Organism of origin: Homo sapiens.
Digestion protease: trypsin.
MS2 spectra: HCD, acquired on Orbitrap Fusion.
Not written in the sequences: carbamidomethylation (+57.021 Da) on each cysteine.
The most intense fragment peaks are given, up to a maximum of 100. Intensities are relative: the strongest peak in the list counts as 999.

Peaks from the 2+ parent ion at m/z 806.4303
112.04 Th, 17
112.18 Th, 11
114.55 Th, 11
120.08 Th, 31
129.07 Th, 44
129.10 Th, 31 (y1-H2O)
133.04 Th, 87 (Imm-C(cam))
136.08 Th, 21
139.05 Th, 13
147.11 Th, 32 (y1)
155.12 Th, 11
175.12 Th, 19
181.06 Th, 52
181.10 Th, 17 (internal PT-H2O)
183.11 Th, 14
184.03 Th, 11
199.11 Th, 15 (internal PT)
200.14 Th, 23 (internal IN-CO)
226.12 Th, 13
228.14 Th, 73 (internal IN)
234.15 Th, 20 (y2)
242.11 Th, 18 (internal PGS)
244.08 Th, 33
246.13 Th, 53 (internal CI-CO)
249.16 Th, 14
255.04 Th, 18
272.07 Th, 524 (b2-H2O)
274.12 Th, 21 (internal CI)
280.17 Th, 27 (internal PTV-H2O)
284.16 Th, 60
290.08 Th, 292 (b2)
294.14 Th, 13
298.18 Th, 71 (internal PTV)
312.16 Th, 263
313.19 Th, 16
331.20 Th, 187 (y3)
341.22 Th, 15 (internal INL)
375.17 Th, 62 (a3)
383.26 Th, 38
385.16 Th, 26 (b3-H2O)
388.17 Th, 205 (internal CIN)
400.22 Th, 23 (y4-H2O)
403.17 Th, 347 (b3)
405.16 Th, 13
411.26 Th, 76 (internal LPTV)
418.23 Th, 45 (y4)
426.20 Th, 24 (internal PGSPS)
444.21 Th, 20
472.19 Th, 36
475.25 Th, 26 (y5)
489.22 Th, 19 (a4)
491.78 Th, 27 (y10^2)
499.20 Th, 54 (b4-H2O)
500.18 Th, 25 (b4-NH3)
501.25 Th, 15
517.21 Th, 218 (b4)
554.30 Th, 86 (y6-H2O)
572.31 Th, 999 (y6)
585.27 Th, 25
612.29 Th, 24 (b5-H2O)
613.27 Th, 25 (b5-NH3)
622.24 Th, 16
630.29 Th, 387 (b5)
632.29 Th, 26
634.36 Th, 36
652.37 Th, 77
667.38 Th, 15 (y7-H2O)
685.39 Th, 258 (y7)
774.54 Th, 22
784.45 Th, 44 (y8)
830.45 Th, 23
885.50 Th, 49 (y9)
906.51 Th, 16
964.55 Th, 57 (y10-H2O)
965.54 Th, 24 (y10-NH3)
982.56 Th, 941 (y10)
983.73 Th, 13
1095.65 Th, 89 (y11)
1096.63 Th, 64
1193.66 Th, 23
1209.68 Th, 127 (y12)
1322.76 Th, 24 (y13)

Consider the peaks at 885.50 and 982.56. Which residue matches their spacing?
The step is 97.06; proline (P) has residue mass 97.05 and matches it.

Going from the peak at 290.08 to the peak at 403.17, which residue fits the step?
The gap is 113.09, which matches leucine or isoleucine (L/I), residue mass 113.08.

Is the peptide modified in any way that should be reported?
Yes. Reportable: acetylation on the N-terminus.

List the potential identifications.
(ac)-SCINLPTVLPGSPSK (confidence 99%)

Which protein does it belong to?
Thymidine kinase, cytosolic (TK1, P04183), residues 2 to 16.

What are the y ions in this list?
y1, y2, y3, y4, y5, y6, y7, y8, y9, y10, y11, y12 and y13.